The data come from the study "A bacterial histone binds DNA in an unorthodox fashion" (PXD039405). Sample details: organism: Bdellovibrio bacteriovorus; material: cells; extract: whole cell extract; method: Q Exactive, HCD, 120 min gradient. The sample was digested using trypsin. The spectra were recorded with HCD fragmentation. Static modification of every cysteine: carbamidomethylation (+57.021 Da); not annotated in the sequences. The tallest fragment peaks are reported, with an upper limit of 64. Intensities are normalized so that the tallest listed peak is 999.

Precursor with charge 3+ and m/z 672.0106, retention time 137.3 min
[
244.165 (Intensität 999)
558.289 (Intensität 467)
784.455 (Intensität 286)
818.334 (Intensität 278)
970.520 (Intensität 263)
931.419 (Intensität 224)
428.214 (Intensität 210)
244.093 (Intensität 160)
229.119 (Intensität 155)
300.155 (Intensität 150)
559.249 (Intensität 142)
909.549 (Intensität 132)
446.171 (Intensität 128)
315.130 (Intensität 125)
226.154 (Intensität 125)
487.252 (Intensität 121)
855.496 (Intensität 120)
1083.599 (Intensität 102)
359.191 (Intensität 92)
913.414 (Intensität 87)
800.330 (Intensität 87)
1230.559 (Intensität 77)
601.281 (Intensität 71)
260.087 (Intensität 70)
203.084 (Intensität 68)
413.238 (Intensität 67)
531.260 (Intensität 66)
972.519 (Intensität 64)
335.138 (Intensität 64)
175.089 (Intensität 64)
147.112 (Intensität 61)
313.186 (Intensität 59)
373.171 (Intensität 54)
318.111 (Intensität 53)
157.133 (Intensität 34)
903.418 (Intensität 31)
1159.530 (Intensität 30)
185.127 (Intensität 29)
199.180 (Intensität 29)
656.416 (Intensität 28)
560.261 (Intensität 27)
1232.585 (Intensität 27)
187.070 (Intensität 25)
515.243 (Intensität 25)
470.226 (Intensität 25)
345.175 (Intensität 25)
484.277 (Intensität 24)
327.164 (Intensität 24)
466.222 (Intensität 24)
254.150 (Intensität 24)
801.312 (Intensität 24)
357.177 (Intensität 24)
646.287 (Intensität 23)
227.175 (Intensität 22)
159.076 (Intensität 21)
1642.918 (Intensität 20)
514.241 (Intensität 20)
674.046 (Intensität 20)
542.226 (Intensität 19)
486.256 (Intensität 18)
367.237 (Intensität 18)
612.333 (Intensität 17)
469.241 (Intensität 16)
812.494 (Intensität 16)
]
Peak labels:
* 244.17 = y2
* 558.29 = y5
* 784.46 = y7
* 818.33 = b8
* 970.52 = y9
* 931.42 = b9
* 428.21 = internal ADQI
* 244.09 = internal DQ
* 229.12 = internal LD
* 300.16 = internal LDA
* 559.25 = b5
* 446.17 = b4
* 315.13 = internal ADQ
* 226.15 = y2-H2O
* 487.25 = y4
* 855.50 = y8
* 1083.60 = y10
* 359.19 = y3
* 913.41 = b9-H2O
* 800.33 = b8-H2O
* 1230.56 = b12
* 260.09 = internal SDG
* 203.08 = b2
* 413.24 = internal ILDA
* 531.26 = a5
* 175.09 = a2
* 147.11 = y1
* 313.19 = internal LAQ
* 373.17 = internal ISDG
* 318.11 = b3
* 157.13 = internal AI-CO
* 903.42 = a9
* 1159.53 = b11
* 185.13 = internal AI
* 199.18 = internal IL-CO
* 187.07 = internal AD
* 470.23 = y4-NH3
* 801.31 = b8-NH3
* 357.18 = internal DQI
* 646.29 = b6
* 227.18 = internal IL
* 159.08 = internal AD-CO
* 542.23 = b5-NH3
* 469.24 = y4-H2O
Putative IDs: {"MADQISDGILDAILAQDPK": "secure"}
PTMs: none; Molecular formula: C86H144N22O31S; Monoisotopic mass: 2013.0089 Da; Cleavages seen: 15 of 18; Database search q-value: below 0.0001; Precursor neutral mass: 2013.010 Da